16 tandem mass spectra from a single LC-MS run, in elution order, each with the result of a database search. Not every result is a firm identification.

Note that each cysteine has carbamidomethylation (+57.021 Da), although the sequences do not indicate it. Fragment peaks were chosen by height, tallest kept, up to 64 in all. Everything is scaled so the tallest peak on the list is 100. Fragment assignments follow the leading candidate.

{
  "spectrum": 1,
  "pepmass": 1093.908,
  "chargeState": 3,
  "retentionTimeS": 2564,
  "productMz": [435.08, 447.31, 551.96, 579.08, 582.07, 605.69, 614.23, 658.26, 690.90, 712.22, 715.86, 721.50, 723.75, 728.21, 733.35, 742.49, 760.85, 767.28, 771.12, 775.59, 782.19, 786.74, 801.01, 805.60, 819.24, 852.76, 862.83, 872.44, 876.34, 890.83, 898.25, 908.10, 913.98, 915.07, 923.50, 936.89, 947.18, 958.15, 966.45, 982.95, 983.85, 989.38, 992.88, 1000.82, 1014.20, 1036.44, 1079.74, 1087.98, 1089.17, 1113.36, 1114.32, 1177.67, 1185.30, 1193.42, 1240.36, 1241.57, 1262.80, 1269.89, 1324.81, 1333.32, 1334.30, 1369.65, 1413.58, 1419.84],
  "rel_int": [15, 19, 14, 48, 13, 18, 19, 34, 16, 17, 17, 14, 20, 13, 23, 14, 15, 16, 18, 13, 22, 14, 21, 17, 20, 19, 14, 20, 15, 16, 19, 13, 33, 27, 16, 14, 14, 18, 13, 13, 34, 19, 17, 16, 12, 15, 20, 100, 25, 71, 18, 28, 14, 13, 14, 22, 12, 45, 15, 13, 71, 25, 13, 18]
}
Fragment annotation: nothing assigned
Top candidate: unknown

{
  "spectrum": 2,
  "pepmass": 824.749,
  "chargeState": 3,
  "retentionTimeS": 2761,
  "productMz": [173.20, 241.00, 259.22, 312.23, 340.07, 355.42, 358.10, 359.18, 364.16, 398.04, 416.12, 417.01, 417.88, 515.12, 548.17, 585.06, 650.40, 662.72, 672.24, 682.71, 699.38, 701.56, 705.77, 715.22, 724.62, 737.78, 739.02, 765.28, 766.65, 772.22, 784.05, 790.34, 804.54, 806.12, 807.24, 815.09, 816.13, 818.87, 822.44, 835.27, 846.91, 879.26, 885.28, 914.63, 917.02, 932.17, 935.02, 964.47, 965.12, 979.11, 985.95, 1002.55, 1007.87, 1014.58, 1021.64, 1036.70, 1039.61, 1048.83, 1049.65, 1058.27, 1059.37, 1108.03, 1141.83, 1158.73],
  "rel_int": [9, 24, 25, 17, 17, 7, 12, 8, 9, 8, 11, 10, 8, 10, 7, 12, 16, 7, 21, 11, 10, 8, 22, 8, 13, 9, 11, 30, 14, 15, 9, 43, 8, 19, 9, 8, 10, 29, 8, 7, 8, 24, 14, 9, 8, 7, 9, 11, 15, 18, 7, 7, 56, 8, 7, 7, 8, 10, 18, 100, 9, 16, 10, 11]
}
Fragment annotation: 765.28 y15++, 822.44 y16++ +D, 879.26 y17++ +L, 914.63 y18++ +A, 979.11 y19++ +E, 1007.87 y20++ +G, 1058.27 y21++ +T, 1108.03 y22++ +V, 739.02 y22+++, 259.22 b2 +[Carbamyl]-NT, 358.10 b3 +V, 241.00 b2-H2O, 340.07 b3-H2O, 699.38 b7-NH3, 515.12 y5 or y10++, 672.24 y13++ or y20+++, 818.87 precursor-H2O+++
Top candidate: [Carbamyl]-NTVTGEALDVSQGKEGGRDTPAVK
Match probability: 35%

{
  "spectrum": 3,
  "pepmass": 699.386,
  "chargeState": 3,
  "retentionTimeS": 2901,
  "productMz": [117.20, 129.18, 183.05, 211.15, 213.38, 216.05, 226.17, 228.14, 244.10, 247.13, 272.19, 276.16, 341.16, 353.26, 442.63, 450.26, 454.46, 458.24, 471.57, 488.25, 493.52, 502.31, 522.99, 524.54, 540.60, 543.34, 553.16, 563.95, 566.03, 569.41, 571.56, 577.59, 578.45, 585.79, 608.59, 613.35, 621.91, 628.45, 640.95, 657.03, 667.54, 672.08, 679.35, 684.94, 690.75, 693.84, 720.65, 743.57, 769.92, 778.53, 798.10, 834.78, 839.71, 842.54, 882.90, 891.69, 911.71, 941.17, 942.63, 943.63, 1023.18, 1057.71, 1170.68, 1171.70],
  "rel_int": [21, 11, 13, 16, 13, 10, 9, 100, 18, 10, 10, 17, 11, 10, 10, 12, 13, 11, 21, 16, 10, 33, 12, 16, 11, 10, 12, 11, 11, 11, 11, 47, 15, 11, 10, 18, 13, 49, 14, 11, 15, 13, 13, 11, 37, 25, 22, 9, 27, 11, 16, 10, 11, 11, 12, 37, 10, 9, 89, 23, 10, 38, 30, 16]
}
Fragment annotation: 276.16 y2 +TR, 502.31 y4 +PE, 1057.71 y9, 720.65 y13++, 769.92 y14++ +V, 891.69 y16++ +N[Deamidated]K, 941.17 y17++ +V, 657.03 y18+++ +S, 129.18 b2 +AG, 216.05 b3 +S, 442.63 b9++, 577.59 b12++ +VGN, 798.10 b16++, 693.84 precursor-H2O+++
Top candidate: AGSVN[Deamidated]KVILVGNLGRDPETR
Match probability: 70%
Runners-up: AGSVNKVILVGN[Deamidated]LGRDPETR (25%)

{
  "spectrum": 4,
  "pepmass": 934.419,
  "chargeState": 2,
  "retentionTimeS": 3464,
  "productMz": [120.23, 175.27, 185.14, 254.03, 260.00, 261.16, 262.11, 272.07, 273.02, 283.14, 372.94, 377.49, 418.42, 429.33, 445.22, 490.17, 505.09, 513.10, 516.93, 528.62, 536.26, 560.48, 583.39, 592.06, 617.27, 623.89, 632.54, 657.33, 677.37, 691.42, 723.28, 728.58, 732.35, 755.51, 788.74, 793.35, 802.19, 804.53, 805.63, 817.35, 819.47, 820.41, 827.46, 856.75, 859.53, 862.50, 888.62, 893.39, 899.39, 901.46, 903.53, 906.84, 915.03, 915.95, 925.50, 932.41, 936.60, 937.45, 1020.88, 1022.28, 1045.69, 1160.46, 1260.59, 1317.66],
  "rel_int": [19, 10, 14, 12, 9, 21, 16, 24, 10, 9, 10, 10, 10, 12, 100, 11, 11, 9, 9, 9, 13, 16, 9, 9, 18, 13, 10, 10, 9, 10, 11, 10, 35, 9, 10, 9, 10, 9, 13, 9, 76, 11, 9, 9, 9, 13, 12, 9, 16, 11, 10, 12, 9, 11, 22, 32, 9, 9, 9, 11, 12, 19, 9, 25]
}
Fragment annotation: 261.16 y2 +NK, 445.22 y4 +PS, 560.48 y5 +D, 617.27 y6 +G, 732.35 y7 +N[Deamidated], 819.47 y8 +S, 932.41 y9 +I, 1045.69 y10 +L, 1260.59 y12 +TN, 1317.66 y13 +G, 936.60 b9, 185.14 b2-H2O, 272.07 b3-H2O, 691.42 b7-H2O, 175.27 a2, 925.50 precursor-H2O++, 120.23 imm(F), 820.41 y8 M+1
Top candidate: DSSFNGTNLISN[Deamidated]GDPSNK
Match probability: 98%
Intensity explained: 49% | Cleavages seen: 10 of 17 | From protein: Flagellin (Mchl_1408, B7KRS6)

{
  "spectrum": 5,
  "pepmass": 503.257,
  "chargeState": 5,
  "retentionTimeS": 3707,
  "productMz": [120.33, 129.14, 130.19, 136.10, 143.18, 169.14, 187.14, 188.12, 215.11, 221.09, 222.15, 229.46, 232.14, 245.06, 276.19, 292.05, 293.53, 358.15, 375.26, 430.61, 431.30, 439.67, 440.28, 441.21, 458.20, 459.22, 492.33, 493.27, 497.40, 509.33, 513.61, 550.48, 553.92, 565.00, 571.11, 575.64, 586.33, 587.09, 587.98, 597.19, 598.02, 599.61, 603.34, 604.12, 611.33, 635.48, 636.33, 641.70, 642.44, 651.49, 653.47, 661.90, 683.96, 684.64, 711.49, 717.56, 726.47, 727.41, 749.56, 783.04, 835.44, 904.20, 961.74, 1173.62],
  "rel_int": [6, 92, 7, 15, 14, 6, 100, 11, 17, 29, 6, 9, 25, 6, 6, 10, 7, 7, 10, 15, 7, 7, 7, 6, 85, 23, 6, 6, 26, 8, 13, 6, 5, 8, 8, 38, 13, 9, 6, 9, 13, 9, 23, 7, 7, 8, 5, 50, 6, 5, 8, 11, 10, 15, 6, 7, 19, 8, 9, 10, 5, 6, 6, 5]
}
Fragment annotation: 232.14 y2 +GR, 458.20 y4 +PE, 586.33 y5 +K, 749.56 y6 +Y, 375.26 y6++, 439.67 y7++ +E, 497.40 y8++ +D, 553.92 y9++ +L, 661.90 y11++ +ES, 726.47 y12++ +E, 783.04 y13++ +L, 904.20 y16++ +GGK, 603.34 y16+++, 961.74 y17++ +N[Deamidated], 641.70 y17+++, 215.11 b2 +TL, 1173.62 b11-NH3, 651.49 b12-H2O++, 187.14 a2, 597.19 y10++ or y16-H2O+++, 136.10 imm(Y), 459.22 y4 M+1
Top candidate: TLTFKN[Deamidated]GGKLEESLDEYKPEGR
Match probability: 85%
Intensity explained: 50% | Cleavages seen: 13 of 21 | From protein: MxaD protein (mxaD, Q49142)

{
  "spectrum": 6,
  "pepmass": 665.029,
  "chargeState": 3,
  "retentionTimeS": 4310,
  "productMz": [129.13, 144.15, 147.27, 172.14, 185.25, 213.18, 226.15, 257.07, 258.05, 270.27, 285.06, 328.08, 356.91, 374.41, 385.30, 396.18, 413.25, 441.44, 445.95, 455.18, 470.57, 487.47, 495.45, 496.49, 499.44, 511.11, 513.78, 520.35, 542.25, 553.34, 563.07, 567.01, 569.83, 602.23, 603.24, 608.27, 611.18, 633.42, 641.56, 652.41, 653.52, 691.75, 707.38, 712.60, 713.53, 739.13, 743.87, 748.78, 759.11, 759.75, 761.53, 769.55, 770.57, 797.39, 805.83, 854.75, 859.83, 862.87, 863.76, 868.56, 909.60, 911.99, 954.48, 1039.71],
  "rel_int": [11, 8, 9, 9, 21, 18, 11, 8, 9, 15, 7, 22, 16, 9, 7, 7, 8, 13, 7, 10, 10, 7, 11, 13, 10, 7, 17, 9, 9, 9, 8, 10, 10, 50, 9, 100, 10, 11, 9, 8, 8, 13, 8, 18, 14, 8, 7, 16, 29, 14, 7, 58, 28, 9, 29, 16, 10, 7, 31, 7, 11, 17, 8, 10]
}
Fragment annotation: 147.27 y1 +K, 374.41 y3 +VQ, 487.47 y4 +L, 712.60 y6 +PQ, 356.91 y6++, 769.55 y7 +G, 385.30 y7++, 868.56 y8 +V, 1039.71 y10 +NG, 520.35 y10++, 691.75 y13++ +TKL, 805.83 y15++ +DL, 911.99 y17++ +PD, 608.27 y17+++, 172.14 b2 +[Carbamyl]-GA, 954.48 b9, 602.23 y17-H2O+++, 144.15 a2, 499.44 b5 or y14+++, 770.57 y7 M+1
Top candidate: [Carbamyl]-GAPDDLTKLNGVGPQLVQK
Match probability: 80%

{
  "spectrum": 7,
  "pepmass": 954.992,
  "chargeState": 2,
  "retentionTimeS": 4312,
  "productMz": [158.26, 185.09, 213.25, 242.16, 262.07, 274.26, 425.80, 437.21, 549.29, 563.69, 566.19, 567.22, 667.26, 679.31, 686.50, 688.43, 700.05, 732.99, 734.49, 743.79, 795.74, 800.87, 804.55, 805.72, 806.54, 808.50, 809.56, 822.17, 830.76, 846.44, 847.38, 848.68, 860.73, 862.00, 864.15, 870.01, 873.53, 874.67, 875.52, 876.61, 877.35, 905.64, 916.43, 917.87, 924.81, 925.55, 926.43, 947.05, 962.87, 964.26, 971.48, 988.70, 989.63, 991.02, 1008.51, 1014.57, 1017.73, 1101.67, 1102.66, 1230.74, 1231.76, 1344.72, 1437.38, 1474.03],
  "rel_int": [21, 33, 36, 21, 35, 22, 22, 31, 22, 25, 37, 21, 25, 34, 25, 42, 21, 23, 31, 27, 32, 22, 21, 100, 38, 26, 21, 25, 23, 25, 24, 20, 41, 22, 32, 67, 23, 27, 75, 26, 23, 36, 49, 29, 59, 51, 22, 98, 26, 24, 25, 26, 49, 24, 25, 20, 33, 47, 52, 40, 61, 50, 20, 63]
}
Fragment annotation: 262.07 y2 +SR, 804.55 y7, 875.52 y8 +A, 988.70 y9 +I, 1101.67 y10 +L, 1230.74 y11 +E, 805.72 y14++ +HEI, 437.21 b3 +[Carbamyl]-QQH, 566.19 b4 +E, 679.31 b5 +I, 808.50 b6 +E, 971.48 y9-NH3, 549.29 b4-NH3, 876.61 y8 M+1
Top candidate: [Carbamyl]-QQHEIELIASENIVSR
Match probability: 80%

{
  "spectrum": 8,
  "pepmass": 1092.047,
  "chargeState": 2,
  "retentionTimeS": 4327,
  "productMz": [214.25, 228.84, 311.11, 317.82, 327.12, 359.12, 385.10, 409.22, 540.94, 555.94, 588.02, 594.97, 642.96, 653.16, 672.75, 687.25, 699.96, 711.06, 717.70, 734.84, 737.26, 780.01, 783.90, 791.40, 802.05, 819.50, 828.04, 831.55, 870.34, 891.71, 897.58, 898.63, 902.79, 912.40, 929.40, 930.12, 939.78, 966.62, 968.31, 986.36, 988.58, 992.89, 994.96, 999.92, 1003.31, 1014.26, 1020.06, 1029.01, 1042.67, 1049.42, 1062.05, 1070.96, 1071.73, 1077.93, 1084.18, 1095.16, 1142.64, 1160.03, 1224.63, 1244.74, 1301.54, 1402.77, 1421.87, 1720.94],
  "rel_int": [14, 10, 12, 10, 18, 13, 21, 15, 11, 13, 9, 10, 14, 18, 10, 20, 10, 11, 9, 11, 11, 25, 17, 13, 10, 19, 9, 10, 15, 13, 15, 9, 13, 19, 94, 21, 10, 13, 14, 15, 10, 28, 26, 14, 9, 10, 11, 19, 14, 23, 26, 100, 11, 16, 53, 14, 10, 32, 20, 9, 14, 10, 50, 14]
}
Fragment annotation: nothing assigned
Top candidate: unassigned

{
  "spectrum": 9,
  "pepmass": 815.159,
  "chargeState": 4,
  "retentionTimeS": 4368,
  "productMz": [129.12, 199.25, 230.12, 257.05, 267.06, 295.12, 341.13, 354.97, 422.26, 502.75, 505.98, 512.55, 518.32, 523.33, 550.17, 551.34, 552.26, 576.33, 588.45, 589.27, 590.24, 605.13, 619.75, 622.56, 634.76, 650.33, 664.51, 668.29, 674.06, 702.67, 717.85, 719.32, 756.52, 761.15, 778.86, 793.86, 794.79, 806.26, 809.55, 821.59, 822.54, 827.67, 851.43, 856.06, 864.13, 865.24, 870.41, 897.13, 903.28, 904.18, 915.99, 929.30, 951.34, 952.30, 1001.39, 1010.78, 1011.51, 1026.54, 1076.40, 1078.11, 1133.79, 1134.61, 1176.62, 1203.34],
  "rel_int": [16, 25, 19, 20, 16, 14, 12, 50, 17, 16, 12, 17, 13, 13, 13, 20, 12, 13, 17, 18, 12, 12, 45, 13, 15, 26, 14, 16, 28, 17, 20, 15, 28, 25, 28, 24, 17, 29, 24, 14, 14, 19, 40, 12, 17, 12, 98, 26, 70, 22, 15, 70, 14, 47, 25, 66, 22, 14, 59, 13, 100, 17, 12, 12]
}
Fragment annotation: 929.30 y17++, 1010.78 y18++ +Y, 1076.40 y19++ +M, 1133.79 y20++ +N, 793.86 y21+++ +L, 827.67 y22+++ +T, 851.43 y23+++ +A, 870.41 y24+++ +G, 903.28 y25+++ +V, 952.30 y26+++ +F, 1001.39 y27+++ +F, 257.05 b3 +AGQ, 551.34 b5 +FF, 650.33 b6 +V, 129.12 b2 or y1-H2O
Top candidate: AGQFFVGATLNMYPGPKGDRQN[Deamidated]YEGLGQIK
Match probability: 20%
Runners-up: AGQFFVGATLN[Deamidated]MYPGPKGDRQNYEGLGQIK (10%); AGQFFVGATLNMYPGPKGDRQ[Deamidated]NYEGLGQIK (10%); AGQFFVGATLNMYPGPKGDRQNYEGLGQ[Deamidated]IK (5%)

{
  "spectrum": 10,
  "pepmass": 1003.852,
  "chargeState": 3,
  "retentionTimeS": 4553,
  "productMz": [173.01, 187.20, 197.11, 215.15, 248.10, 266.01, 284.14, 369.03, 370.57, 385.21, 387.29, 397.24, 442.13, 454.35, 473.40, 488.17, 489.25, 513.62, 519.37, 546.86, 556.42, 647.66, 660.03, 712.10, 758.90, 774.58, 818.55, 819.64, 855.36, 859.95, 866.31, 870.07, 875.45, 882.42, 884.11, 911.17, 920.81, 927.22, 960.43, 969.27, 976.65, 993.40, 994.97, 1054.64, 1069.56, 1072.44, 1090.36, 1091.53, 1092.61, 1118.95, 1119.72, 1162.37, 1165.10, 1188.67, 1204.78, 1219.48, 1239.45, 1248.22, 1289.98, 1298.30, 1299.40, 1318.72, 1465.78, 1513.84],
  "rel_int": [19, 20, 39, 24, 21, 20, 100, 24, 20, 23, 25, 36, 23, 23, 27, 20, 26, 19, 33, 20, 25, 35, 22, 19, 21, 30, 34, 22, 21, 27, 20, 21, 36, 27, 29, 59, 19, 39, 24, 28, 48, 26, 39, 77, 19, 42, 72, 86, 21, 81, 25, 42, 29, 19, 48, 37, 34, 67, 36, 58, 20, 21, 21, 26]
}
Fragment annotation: 248.10 y2 +TK, 519.37 y5 +GTL, 647.66 y6 +K, 875.45 y8 +DI, 976.65 y9 +T, 1091.53 y10 +D, 1204.78 y11 +L, 818.55 y15++, 882.42 y16++ +Q, 911.17 y17++ +G, 1054.64 y20++ +TAN[Deamidated], 1090.36 y21++ +A, 1118.95 y22++ +G, 1162.37 y23++ +S, 1219.48 y24++ +N, 1298.30 y26++ +TG, 215.15 b2 +LT, 774.58 b8, 197.11 b2-H2O, 284.14 b3-H2O, 397.24 b4-H2O, 187.20 a2, 387.29 a4, 1092.61 y10 M+1
Top candidate: LTSITGNSGATAN[Deamidated]GQGNFLLDTDIKGTLTK
Match probability: 80%

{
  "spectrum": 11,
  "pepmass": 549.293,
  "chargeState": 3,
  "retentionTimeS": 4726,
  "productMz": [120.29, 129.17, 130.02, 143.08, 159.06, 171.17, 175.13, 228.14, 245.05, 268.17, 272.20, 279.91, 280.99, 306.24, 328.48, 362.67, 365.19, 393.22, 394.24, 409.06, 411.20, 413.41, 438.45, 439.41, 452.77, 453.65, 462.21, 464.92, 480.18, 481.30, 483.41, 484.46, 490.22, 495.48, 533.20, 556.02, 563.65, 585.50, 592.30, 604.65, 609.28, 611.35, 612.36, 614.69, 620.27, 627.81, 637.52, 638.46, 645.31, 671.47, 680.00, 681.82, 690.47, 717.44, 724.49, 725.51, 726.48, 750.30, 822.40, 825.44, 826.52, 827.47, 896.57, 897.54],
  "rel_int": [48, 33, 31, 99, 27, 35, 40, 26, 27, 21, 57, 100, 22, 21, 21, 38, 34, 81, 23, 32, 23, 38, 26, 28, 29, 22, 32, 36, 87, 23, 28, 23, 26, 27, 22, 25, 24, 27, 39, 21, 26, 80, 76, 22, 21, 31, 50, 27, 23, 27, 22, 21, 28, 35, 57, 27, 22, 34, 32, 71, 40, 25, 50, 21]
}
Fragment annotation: 175.13 y1 +R, 272.20 y2 +P, 409.06 y3 +H, 480.18 y4 +A, 611.35 y5 +M, 306.24 y5++, 724.49 y6 +L, 825.44 y7 +T, 413.41 y7++, 896.57 y8 +A, 627.81 y11++ +PFL, 393.22 b3 +[Formyl]-HNI, 490.22 b4 +P, 637.52 b5 +F, 750.30 b6 +L, 411.20 b7++ +A, 620.27 b5-NH3, 452.77 b8-H2O++, 365.19 a3, 609.28 a5, 462.21 b8++ or y4-H2O, 120.29 imm(F), 394.24 b3 M+1, 481.30 y4 M+1, 638.46 b5 M+1, 725.51 y6 M+1, 826.52 y7 M+1, 897.54 y8 M+1
Top candidate: [Formyl]-HNIPFLATLMAHPR
Match probability: 70%

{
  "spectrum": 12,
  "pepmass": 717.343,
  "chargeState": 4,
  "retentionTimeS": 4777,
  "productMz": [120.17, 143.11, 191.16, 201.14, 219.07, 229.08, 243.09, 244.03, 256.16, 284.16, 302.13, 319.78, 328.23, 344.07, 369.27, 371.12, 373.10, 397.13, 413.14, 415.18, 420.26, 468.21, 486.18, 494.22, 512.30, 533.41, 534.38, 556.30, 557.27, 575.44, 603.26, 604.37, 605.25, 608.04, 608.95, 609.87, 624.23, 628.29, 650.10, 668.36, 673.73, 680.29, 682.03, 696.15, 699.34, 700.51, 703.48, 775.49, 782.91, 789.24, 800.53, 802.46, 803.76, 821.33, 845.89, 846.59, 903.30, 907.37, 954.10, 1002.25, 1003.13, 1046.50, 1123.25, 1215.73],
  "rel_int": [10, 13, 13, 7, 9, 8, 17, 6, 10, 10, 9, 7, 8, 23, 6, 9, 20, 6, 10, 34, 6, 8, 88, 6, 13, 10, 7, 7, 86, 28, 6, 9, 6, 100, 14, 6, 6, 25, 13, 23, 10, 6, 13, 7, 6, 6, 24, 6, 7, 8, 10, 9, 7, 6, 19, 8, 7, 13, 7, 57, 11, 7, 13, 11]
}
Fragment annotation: nothing assigned
Top candidate: unknown

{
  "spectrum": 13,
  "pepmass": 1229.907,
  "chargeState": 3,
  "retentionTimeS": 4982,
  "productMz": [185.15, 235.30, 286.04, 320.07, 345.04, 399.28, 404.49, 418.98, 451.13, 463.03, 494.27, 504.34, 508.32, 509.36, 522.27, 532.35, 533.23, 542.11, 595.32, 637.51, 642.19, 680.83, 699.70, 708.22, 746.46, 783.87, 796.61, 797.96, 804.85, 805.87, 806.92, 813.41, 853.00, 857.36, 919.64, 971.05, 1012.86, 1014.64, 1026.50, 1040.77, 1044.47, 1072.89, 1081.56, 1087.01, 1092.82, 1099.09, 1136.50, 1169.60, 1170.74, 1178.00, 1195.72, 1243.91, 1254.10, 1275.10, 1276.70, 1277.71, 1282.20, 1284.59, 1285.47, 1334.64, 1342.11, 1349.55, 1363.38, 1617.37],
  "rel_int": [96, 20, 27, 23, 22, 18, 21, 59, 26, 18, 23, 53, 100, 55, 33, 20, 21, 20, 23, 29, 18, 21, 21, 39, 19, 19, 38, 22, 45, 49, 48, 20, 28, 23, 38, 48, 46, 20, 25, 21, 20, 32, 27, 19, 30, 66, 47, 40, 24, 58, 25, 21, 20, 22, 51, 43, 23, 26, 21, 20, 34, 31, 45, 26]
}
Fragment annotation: 508.32 y4, 637.51 y5 +E, 708.22 y6 +A, 1169.60 y10, 804.85 y14++, 1026.50 y19++, 1178.00 y23++, 1276.70 y25++ +PT, 532.35 b5, 746.46 b15++, 1081.56 y9-NH3, 185.15 a2, 1170.74 y10 M+1
Top candidate: VIDGFMAQTGDPTGTGSGGSELPDLNAEFNAEPHVR picked at isotope +1
Match probability: 40%
Runners-up: VIDGFMAQTGDPTGTGSGGSELPDLN[Deamidated]AEFNAEPHVR (35%)

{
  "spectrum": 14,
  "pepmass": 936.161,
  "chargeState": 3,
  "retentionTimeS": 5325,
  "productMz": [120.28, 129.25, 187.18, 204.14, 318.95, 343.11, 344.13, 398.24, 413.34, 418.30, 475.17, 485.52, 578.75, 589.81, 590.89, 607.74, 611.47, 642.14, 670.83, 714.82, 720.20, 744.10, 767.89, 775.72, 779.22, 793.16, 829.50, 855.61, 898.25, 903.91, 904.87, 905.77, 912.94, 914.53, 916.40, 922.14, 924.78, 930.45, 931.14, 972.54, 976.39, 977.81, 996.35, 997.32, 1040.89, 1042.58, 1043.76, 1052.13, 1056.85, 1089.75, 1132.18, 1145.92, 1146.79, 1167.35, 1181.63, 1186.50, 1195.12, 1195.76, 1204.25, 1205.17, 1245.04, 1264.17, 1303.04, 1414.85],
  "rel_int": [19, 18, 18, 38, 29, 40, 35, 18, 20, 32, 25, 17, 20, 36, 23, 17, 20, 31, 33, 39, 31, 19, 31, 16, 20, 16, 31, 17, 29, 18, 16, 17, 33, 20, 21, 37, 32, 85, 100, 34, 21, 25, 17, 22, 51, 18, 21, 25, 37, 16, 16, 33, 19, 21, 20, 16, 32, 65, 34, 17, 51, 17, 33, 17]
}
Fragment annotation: nothing assigned
Top candidate: unidentified

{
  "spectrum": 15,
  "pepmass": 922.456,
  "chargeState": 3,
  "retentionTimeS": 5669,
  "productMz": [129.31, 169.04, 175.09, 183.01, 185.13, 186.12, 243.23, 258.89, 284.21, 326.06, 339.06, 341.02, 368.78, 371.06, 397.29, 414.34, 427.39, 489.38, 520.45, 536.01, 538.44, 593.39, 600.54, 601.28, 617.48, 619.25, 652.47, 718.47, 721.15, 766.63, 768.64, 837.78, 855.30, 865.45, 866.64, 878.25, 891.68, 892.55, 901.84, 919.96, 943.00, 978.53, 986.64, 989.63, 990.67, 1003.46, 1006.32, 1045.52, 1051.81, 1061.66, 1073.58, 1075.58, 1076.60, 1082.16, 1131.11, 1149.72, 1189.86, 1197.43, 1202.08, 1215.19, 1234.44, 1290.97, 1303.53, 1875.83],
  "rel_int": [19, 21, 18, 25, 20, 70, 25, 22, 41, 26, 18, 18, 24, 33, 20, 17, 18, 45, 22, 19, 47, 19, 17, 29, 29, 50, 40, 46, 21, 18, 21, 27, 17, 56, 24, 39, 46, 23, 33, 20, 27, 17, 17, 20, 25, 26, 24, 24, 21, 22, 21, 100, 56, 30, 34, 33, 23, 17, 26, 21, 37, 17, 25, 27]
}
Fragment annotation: 175.09 y1 +R, 619.25 y5, 718.47 y6 +V, 865.45 y7 +F, 978.53 y8 +L, 1075.58 y9 +P, 538.44 y9++, 766.63 y20+++, 1234.44 y22++ +GL, 1290.97 y23++ +L, 186.12 b2 +GQ, 891.68 b9, 1303.53 b12 +PWE, 652.47 b12++, 601.28 y5-H2O, 169.04 b2-NH3, 866.64 y7 M+1, 892.55 b9 M+1, 1076.60 y9 M+1
Top candidate: GQLGLN[Deamidated]GHLPWEGNTDPLFVEDVTR
Match probability: 80%

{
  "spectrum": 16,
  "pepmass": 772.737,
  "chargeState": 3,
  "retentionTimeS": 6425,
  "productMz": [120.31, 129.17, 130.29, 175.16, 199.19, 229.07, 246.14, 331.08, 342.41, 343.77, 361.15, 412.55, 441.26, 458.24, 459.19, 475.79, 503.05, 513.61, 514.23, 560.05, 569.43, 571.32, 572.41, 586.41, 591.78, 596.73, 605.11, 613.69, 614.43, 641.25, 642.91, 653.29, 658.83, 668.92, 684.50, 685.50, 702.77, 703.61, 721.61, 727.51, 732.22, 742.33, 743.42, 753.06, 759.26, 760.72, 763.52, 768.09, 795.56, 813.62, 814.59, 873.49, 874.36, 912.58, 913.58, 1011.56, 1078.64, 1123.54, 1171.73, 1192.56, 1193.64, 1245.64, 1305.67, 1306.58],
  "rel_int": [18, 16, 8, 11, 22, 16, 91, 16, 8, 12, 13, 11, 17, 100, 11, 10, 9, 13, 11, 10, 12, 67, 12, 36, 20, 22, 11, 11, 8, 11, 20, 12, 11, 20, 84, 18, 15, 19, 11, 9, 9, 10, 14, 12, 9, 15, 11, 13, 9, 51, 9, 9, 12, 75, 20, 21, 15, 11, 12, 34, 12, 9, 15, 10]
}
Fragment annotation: 175.16 y1 +R, 246.14 y2 +A, 361.15 y3 +D, 458.24 y4 +P, 571.32 y5 +L, 684.50 y6 +I, 813.62 y7 +E, 912.58 y8 +V, 1011.56 y9 +V, 614.43 b5, 1192.56 b10, 596.73 b10++, 1305.67 b11 +L, 653.29 b11++, 702.77 b12++ +V, 441.26 y4-NH3, 743.42 b13-H2O++, 873.49 b7 or b15++, 459.19 y4 M+1, 572.41 y5 M+1, 685.50 y6 M+1, 814.59 y7 M+1, 913.58 y8 M+1, 1193.64 b10 M+1, 1306.58 b11 M+1
Top candidate: [Carbamyl]-AKEELMQFDGLVVEILPDAR
Match probability: 60%
Runners-up: AK[Carbamyl]EELMQFDGLVVEILPDAR (20%)

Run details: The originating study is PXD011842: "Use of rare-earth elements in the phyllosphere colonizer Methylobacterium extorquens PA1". The analysed material came from Methylorubrum extorquens PA1. The sample: strain: PA1; material: bacterial cells. Protease used: trypsin. Instrument: Orbitrap Fusion; fragmentation: HCD. Fragments were measured at unit resolution, so match them within 0.5 m/z.